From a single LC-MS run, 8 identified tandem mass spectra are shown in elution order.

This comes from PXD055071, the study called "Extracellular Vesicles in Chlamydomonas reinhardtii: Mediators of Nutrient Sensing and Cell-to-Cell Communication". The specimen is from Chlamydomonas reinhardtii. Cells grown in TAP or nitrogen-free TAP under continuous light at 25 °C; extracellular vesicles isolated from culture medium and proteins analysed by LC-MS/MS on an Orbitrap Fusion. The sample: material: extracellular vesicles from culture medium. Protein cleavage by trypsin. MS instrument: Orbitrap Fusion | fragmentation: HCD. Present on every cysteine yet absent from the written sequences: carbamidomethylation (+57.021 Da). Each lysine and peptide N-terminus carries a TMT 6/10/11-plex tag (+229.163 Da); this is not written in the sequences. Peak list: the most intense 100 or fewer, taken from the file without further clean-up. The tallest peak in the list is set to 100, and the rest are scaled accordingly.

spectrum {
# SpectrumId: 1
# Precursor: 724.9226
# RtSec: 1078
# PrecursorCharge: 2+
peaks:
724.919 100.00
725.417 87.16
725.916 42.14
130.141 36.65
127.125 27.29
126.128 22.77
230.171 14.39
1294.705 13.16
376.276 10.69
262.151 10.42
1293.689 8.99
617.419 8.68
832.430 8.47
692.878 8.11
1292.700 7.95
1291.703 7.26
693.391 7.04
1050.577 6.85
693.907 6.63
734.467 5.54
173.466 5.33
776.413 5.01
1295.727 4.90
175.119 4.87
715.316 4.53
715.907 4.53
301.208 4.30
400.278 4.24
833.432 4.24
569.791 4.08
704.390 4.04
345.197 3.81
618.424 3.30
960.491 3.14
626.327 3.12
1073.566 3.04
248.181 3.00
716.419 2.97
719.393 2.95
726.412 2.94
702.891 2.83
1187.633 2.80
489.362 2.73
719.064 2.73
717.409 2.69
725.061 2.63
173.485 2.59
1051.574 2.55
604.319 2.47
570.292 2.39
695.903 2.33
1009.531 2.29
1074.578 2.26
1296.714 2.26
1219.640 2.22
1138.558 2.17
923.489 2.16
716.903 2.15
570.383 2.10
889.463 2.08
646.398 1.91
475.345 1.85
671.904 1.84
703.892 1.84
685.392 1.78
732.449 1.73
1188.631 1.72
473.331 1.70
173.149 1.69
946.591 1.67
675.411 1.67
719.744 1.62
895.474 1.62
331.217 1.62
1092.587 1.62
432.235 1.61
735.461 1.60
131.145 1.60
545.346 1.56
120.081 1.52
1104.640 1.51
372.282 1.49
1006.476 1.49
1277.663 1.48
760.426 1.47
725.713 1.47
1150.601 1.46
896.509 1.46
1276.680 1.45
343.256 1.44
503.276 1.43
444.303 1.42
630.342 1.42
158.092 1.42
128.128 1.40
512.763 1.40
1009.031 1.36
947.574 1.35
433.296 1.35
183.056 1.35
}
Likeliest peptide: DSATLDGAIK, confident
Precursor mass error: +1.3 ppm; Source protein: Amine oxidase domain-containing protein (CHLRE_12g560900v5, A0A2K3D5G7); Position in protein: 446-455
Peak identities: reporter = 126.128, reporter = 127.125, reporter = 128.128, reporter = 130.141, reporter = 131.145, intact tag = 230.171, b1 = 345.197, y1 = 376.276, b2 = 432.235, y2 = 489.362, b3 = 503.276, b4 = 604.319, y4 = 617.419, y4 M+1 = 618.424, precursor-H2O(2+) = 715.907, precursor-NH3(2+) = 716.419, b5 = 717.409, y5 = 732.449, b6 = 832.430, b6 M+1 = 833.432, b7 = 889.463, y7 = 946.591, b8 = 960.491, b9 = 1073.566, b9 M+1 = 1074.578, y9 = 1104.640

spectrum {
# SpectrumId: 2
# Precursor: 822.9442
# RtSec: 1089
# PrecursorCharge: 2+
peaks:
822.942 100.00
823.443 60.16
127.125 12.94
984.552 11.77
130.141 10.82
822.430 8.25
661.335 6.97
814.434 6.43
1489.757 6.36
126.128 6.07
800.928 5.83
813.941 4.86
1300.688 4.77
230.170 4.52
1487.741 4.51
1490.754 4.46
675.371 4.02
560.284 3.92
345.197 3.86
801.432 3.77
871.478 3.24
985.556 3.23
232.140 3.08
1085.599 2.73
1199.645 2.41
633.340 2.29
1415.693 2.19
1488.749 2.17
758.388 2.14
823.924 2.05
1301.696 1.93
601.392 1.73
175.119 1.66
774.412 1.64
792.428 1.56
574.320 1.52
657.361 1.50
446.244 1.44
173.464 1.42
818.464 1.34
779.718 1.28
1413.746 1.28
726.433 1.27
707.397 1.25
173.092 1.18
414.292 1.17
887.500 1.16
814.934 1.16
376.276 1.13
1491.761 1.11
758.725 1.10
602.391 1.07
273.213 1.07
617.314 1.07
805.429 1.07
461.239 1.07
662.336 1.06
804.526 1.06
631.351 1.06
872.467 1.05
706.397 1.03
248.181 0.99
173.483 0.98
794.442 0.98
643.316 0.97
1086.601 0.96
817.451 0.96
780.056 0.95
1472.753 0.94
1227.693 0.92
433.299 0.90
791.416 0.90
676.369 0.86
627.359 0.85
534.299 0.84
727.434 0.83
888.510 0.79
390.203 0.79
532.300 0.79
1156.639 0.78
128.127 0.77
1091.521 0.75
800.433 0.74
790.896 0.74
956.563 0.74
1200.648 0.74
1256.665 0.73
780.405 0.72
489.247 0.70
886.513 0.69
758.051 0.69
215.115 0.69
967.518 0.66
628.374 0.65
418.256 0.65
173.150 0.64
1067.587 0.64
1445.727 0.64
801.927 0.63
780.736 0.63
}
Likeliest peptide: DTNTPLLTAAGEGR, confident
Precursor mass error: +3.5 ppm; Source protein: Uncharacterized protein (CHLRE_17g746697v5, A0A2K3CS38); Position in protein: 89-102
Peak identities: reporter = 126.128, reporter = 127.125, reporter = 128.127, reporter = 130.141, internal TA = 173.092, y1 = 175.119, y2-NH3 = 215.115, intact tag = 230.170, y2 = 232.140, b1 = 345.197, a2 = 418.256, b2 = 446.244, y5 = 489.247, a3 = 532.300, y11-H2O(2+) = 534.299, b3 = 560.284, a4 = 633.340, b4-H2O = 643.316, b4 = 661.335, b4 M+1 = 662.336, b5 = 758.388, y8 = 774.412, precursor-H2O(2+) = 813.941, precursor-NH3(2+) = 814.434, precursor-NH3(2+) M+1 = 814.934, precursor(2+) = 822.942, precursor(2+) M+1 = 823.443, b6 = 871.478, y9 = 887.500, y9 M+1 = 888.510, a7 = 956.563, b7-NH3 = 967.518, b7 = 984.552, b7 M+1 = 985.556, b8-H2O = 1067.587, b8 = 1085.599, b8 M+1 = 1086.601, b9 = 1156.639, y12 = 1199.645, y12 M+1 = 1200.648, b10 = 1227.693, y13 = 1300.688, y13 M+1 = 1301.696, b12 = 1413.746

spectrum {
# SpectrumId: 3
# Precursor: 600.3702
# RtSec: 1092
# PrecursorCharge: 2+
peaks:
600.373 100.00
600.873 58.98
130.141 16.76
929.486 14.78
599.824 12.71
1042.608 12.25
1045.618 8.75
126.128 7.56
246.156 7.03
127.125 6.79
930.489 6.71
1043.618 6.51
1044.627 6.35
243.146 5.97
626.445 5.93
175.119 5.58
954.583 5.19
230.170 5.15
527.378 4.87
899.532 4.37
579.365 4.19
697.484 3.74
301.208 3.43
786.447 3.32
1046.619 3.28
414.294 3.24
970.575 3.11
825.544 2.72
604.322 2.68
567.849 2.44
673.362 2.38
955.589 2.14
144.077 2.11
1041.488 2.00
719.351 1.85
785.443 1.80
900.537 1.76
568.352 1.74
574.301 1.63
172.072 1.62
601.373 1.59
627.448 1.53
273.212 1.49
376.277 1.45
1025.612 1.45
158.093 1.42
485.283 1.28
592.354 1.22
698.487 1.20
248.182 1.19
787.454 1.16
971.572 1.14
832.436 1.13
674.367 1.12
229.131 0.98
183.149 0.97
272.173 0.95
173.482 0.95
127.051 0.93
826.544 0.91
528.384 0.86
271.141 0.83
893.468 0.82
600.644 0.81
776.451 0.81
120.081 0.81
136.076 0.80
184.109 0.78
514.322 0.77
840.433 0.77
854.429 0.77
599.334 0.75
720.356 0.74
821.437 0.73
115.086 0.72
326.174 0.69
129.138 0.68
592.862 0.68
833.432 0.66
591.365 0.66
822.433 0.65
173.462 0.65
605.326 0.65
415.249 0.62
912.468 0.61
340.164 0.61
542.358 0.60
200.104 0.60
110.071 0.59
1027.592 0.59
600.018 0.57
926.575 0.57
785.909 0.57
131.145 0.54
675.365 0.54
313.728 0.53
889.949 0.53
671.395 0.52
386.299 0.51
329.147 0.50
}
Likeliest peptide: ALLVAQEAR, confident
Precursor mass error: +1.8 ppm; Source protein: Disease resistance R13L4/SHOC-2-like LRR domain-containing protein (CHLRE_04g231614v5, A0A2K3DUZ3); Position in protein: 99-107
Peak identities: reporter = 126.128, reporter = 127.125, reporter = 129.138, reporter = 130.141, reporter = 131.145, y1-NH3 = 158.093, y1 = 175.119, y2-NH3 = 229.131, intact tag = 230.170, y2 = 246.156, a1 = 273.212, b1 = 301.208, internal AQE = 329.147, a2 = 386.299, b2 = 414.294, b3 = 527.378, b3 M+1 = 528.384, y5 = 574.301, precursor-H2O(2+) = 591.365, precursor(2+) = 600.373, precursor(2+) M+1 = 600.873, precursor(2+) M+2 = 601.373, b4 = 626.445, b4 M+1 = 627.448, y6 = 673.362, y6 M+1 = 674.367, y6 M+2 = 675.365, b5 = 697.484, b5 M+1 = 698.487, y7 = 786.447, y7 M+1 = 787.454, b6 = 825.544, b6 M+1 = 826.544, y8 = 899.532, y8 M+1 = 900.537, b7 = 954.583, b7 M+1 = 955.589, b8 = 1025.612

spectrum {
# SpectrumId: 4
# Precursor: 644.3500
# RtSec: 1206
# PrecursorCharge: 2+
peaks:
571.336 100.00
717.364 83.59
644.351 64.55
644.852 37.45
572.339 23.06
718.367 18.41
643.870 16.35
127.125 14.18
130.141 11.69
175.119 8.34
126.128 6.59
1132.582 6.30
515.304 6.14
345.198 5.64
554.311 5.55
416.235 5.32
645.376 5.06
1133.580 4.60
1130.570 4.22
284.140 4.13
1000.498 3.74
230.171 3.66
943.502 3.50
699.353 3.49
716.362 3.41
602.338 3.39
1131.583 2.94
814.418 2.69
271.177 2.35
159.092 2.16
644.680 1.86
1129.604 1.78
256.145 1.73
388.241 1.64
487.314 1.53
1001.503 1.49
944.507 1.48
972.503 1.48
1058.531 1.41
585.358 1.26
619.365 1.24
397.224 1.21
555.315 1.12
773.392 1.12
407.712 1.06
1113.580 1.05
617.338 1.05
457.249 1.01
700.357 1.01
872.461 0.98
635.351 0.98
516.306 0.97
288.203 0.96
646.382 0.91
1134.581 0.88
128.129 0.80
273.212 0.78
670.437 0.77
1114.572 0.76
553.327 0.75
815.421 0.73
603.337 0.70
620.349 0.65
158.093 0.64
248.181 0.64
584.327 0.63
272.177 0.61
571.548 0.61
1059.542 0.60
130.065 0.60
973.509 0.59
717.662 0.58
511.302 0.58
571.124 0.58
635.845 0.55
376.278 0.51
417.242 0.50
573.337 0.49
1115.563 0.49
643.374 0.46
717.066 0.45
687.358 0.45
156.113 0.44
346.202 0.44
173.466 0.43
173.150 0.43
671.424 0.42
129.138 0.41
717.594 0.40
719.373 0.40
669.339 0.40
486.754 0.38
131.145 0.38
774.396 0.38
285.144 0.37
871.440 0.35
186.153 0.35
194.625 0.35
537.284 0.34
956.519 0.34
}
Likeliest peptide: DAVSDPWIR, confident
Precursor mass error: +2.5 ppm; Source protein: Calcium-transporting ATPase (CHLRE_02g145100v5, A0A2K3E3U6); Position in protein: 225-233
Peak identities: reporter = 126.128, reporter = 127.125, reporter = 128.129, reporter = 129.138, reporter = 130.141, reporter = 131.145, y1-NH3 = 158.093, immonium W = 159.092, y1 = 175.119, intact tag = 230.171, internal PW-CO = 256.145, y2-NH3 = 271.177, internal PW = 284.140, internal PW M+1 = 285.144, y2 = 288.203, b1 = 345.198, b1 M+1 = 346.202, a2 = 388.241, internal PWI = 397.224, b2 = 416.235, b2 M+1 = 417.242, a3 = 487.314, b3 = 515.304, b3 M+1 = 516.306, y4-H2O = 553.327, y4-NH3 = 554.311, y4-NH3 M+1 = 555.315, y4 = 571.336, y4 M+1 = 572.339, y4 M+2 = 573.337, b4-H2O = 584.327, b4 = 602.338, b4 M+1 = 603.337, precursor-H2O(2+) = 635.351, precursor(2+) = 644.351, precursor(2+) M+1 = 644.852, y5-NH3 = 669.339, b5-H2O = 699.353, b5-H2O M+1 = 700.357, b5 = 717.364, b5 M+1 = 718.367, b5 M+2 = 719.373, y6 = 773.392, y6 M+1 = 774.396, b6 = 814.418, b6 M+1 = 815.421, y7 = 872.461, y8 = 943.502, y8 M+1 = 944.507, a7 = 972.503, a7 M+1 = 973.509, b7 = 1000.498, b7 M+1 = 1001.503, b8 = 1113.580

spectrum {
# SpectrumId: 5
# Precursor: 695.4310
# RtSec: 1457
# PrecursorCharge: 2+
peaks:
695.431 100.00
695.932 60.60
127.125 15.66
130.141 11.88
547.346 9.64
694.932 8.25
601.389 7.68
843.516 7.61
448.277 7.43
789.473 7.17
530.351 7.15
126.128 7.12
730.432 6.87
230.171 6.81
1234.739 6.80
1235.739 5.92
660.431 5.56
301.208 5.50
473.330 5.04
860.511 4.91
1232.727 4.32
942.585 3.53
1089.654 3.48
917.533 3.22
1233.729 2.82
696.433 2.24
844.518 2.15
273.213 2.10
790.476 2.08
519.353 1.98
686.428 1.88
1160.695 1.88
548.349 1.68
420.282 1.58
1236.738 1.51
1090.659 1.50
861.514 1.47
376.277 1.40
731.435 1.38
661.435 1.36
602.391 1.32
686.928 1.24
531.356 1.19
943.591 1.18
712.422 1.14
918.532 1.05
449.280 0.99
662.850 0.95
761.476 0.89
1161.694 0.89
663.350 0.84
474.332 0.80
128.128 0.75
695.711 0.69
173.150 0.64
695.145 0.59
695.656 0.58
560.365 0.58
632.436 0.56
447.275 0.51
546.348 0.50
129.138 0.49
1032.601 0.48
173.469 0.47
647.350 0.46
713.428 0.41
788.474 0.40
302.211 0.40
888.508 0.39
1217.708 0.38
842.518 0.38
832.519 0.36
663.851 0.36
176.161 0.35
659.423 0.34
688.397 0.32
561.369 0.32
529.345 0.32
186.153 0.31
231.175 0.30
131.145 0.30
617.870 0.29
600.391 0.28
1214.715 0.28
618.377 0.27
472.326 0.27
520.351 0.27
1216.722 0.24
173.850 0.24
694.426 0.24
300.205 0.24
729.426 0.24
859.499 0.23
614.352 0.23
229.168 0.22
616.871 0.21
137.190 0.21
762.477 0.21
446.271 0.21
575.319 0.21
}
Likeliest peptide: AFVIEAGPK, confident
Precursor mass error: +3.0 ppm; Source protein: Calcium-transporting ATPase (CHLRE_12g505350v5, A0A2K3D2Z5); Position in protein: 428-436
Peak identities: reporter = 126.128, reporter = 127.125, reporter = 128.128, reporter = 129.138, reporter = 130.141, reporter = 131.145, intact tag = 230.171, intact tag M+1 = 231.175, a1 = 273.213, b1 = 301.208, b1 M+1 = 302.211, y1 = 376.277, a2 = 420.282, b2 = 448.277, b2 M+1 = 449.280, y2 = 473.330, y2 M+1 = 474.332, a3 = 519.353, a3 M+1 = 520.351, y3 = 530.351, y3 M+1 = 531.356, b3 = 547.346, b3 M+1 = 548.349, y4 = 601.389, y4 M+1 = 602.391, a4 = 632.436, b4 = 660.431, b4 M+1 = 661.435, precursor-H2O(2+) = 686.428, precursor-H2O(2+) M+1 = 686.928, precursor(2+) = 695.431, precursor(2+) M+1 = 695.932, precursor(2+) M+2 = 696.433, y5-H2O = 712.422, y5-H2O M+1 = 713.428, y5 = 730.432, y5 M+1 = 731.435, a5 = 761.476, a5 M+1 = 762.477, b5 = 789.473, b5 M+1 = 790.476, a6 = 832.519, y6 = 843.516, y6 M+1 = 844.518, b6 = 860.511, b6 M+1 = 861.514, b7 = 917.533, b7 M+1 = 918.532, y7 = 942.585, y7 M+1 = 943.591, y8 = 1089.654, y8 M+1 = 1090.659

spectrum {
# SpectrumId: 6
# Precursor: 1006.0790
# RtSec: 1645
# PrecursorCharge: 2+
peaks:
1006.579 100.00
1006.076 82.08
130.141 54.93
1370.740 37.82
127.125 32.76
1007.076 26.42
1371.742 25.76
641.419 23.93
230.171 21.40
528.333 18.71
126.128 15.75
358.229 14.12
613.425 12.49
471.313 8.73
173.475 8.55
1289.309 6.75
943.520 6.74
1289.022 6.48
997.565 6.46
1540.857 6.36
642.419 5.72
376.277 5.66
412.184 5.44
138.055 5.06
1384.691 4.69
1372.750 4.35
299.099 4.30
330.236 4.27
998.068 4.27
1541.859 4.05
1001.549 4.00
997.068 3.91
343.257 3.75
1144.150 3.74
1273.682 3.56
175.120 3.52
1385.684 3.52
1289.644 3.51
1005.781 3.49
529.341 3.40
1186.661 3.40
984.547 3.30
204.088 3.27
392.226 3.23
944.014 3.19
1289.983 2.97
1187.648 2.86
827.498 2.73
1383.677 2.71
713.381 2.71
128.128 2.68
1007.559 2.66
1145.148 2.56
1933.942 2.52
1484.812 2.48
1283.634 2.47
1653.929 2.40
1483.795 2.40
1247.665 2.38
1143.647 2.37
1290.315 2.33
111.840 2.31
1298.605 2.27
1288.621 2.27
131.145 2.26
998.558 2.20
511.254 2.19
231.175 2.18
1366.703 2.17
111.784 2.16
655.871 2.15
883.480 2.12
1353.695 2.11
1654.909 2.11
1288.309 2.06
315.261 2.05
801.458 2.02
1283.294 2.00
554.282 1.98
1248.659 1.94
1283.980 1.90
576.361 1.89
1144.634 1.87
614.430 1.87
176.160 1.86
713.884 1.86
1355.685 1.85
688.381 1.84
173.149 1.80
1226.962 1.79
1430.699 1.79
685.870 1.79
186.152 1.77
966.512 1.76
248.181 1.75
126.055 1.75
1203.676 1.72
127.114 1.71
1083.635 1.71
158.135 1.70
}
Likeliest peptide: QLGLPSGGATVLTGAAAAAR, fairly confident
Precursor mass error: +0.5 ppm; Source protein: Chitinase (CHLRE_10g458350v5, A0A2K3DBP7); Position in protein: 219-238
Peak identities: reporter = 126.128, reporter = 127.125, reporter = 128.128, reporter = 130.141, reporter = 131.145, y1 = 175.120, intact tag = 230.171, intact tag M+1 = 231.175, a1 = 330.236, b1 = 358.229, b2 = 471.313, b3 = 528.333, b3 M+1 = 529.341, a4 = 613.425, a4 M+1 = 614.430, b4 = 641.419, b4 M+1 = 642.419, y16(2+) = 685.870, y8 = 688.381, y9 = 801.458, y11-NH3 = 984.547, precursor-H2O(2+) = 997.068, precursor-NH3(2+) = 997.565, precursor-NH3(2+) M+1 = 998.068, precursor(2+) = 1006.076, precursor(2+) M+1 = 1006.579, precursor(2+) M+2 = 1007.076, y14 = 1186.661, y15 = 1273.682, y16-NH3 = 1353.695, y16 = 1370.740, y16 M+1 = 1371.742, y16 M+2 = 1372.750, y18 = 1540.857, y18 M+1 = 1541.859, y19 = 1653.929

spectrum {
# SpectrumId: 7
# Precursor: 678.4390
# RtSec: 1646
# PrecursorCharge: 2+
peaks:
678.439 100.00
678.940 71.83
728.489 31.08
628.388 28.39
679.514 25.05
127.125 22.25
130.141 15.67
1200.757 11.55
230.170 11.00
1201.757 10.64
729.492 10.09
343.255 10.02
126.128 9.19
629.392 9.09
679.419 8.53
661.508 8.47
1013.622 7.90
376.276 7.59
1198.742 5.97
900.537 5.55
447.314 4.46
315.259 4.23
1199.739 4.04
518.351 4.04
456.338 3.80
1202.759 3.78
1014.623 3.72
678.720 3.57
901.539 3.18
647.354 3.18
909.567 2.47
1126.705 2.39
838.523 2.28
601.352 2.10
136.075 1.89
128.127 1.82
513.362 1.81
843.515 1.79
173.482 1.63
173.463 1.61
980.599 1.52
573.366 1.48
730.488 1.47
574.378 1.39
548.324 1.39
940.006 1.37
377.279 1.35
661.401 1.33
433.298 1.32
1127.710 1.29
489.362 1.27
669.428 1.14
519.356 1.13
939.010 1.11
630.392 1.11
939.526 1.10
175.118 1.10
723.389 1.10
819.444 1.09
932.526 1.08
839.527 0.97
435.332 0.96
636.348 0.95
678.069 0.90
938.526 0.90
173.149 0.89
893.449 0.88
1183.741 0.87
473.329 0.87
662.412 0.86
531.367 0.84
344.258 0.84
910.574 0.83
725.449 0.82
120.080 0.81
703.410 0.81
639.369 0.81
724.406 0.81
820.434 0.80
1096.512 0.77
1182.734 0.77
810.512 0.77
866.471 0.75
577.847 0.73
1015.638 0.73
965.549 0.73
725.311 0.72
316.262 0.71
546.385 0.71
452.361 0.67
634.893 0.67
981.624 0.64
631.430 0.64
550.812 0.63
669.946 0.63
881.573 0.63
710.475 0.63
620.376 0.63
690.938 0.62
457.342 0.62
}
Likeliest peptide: ILGDPLAAK, confident
Precursor mass error: +3.3 ppm; Source protein: non-specific serine/threonine protein kinase (CHLRE_16g661100v5, A0A2K3CTL5); Position in protein: 569-577
Peak identities: reporter = 126.128, reporter = 127.125, reporter = 128.127, reporter = 130.141, intact tag = 230.170, a1 = 315.259, a1 M+1 = 316.262, b1 = 343.255, b1 M+1 = 344.258, y1 = 376.276, y1 M+1 = 377.279, y2 = 447.314, b2 = 456.338, b2 M+1 = 457.342, b3 = 513.362, y3 = 518.351, y3 M+1 = 519.356, b4 = 628.388, b4 M+1 = 629.392, b4 M+2 = 630.392, y4 = 631.430, precursor-H2O(2+) = 669.428, precursor(2+) = 678.439, precursor(2+) M+1 = 678.940, y5 = 728.489, y5 M+1 = 729.492, b6 = 838.523, b6 M+1 = 839.527, y6 = 843.515, a7 = 881.573, y7 = 900.537, y7 M+1 = 901.539, b7 = 909.567, b7 M+1 = 910.574, b8 = 980.599, y8 = 1013.622, y8 M+1 = 1014.623

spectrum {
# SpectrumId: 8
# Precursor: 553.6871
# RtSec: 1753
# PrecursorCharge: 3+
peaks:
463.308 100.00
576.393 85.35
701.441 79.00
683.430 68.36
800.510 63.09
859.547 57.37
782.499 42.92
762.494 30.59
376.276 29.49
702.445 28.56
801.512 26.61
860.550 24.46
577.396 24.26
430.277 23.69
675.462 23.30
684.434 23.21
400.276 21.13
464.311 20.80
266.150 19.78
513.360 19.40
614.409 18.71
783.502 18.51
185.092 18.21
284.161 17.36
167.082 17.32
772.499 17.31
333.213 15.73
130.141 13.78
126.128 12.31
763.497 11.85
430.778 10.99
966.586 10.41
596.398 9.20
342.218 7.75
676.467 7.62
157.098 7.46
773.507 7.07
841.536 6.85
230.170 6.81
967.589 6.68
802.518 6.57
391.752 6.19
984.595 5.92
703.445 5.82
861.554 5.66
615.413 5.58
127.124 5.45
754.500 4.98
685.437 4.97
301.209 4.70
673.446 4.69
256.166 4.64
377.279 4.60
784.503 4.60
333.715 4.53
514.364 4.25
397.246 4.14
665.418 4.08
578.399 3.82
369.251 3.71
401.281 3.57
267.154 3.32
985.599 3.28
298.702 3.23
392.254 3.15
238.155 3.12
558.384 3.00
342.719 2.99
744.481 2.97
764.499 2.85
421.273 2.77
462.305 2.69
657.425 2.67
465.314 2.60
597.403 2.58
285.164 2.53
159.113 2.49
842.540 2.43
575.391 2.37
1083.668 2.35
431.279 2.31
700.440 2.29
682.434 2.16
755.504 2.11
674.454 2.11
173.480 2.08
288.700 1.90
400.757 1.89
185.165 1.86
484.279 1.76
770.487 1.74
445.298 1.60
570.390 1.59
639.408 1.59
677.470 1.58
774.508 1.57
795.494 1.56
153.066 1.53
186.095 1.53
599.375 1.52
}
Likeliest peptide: AVITSVPSVLSK, confident
Precursor mass error: +0.6 ppm; Source protein: Chitin-binding type-2 domain-containing protein (CHLRE_08g363100v5, A0A2K3DGN6); Position in protein: 69-80
Peak identities: reporter = 126.128, reporter = 127.124, reporter = 130.141, internal PS-CO = 157.098, internal PS-H2O = 167.082, internal PS = 185.092, internal PS M+1 = 186.095, intact tag = 230.170, internal SVP-H2O = 266.150, internal SVP-H2O M+1 = 267.154, internal SVP = 284.161, internal SVP M+1 = 285.164, y3(2+) = 288.700, b1 = 301.209, y1 = 376.276, y1 M+1 = 377.279, internal PSVL = 397.246, b2 = 400.276, b2 M+1 = 401.281, y6-H2O(2+) = 421.273, y6(2+) = 430.277, y6(2+) M+1 = 430.778, y6(2+) M+2 = 431.279, y2-H2O = 445.298, y2 = 463.308, y2 M+1 = 464.311, y2 M+2 = 465.314, internal PSVLS = 484.279, b3 = 513.360, b3 M+1 = 514.364, y3-H2O = 558.384, y3 = 576.393, y3 M+1 = 577.396, y3 M+2 = 578.399, b4-H2O = 596.398, b4-H2O M+1 = 597.403, b4 = 614.409, b4 M+1 = 615.413, a5 = 673.446, a5 M+1 = 674.454, y4 = 675.462, y4 M+1 = 676.467, y4 M+2 = 677.470, b5-H2O = 683.430, b5-H2O M+1 = 684.434, b5-H2O M+2 = 685.437, b5 = 701.441, b5 M+1 = 702.445, b5 M+2 = 703.445, y5-H2O = 744.481, y5 = 762.494, y5 M+1 = 763.497, y5 M+2 = 764.499, b6-H2O = 782.499, b6-H2O M+1 = 783.502, b6-H2O M+2 = 784.503, b6 = 800.510, b6 M+1 = 801.512, b6 M+2 = 802.518, y6-H2O = 841.536, y6-H2O M+1 = 842.540, y6 = 859.547, y6 M+1 = 860.550, y6 M+2 = 861.554, b8-H2O = 966.586, b8-H2O M+1 = 967.589, b8 = 984.595, b8 M+1 = 985.599, b9 = 1083.668